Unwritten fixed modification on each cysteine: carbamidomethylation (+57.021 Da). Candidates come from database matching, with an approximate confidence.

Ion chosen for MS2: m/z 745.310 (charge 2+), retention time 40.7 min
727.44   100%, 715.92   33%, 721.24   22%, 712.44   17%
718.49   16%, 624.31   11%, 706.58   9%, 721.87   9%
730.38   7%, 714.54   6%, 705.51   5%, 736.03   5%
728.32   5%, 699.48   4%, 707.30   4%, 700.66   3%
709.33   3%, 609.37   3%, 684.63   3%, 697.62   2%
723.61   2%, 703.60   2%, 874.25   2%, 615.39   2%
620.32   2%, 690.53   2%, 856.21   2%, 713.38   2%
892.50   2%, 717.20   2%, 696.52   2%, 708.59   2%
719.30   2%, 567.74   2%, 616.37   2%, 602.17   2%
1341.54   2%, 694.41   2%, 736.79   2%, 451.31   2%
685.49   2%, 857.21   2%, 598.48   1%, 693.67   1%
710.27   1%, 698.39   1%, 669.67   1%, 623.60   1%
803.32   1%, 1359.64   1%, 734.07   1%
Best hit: ELILFSNSDNER with an iron(III) ion in place of three protons (+52.911 Da) (unlocalised) 40% or something else 60%
Neutral mass: 1488.605 Da
Assignments:
y10-H2O 2+: 615.39
y10 2+: 624.31
b6: 703.60
y7: 874.25

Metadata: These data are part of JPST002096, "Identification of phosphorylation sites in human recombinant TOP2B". Organism of origin: Homo sapiens. The sample: strain: HEK293 (protein source); material: recombinant deubiquitinated TOP2B protein, gel band; method: nano C18 LC-MS/MS, LTQ-Orbitrap Velos Pro, CID top-10. Cleavage enzyme: trypsin. The data were collected using CID fragmentation. Expect fragment mass errors of up to 0.5 m/z.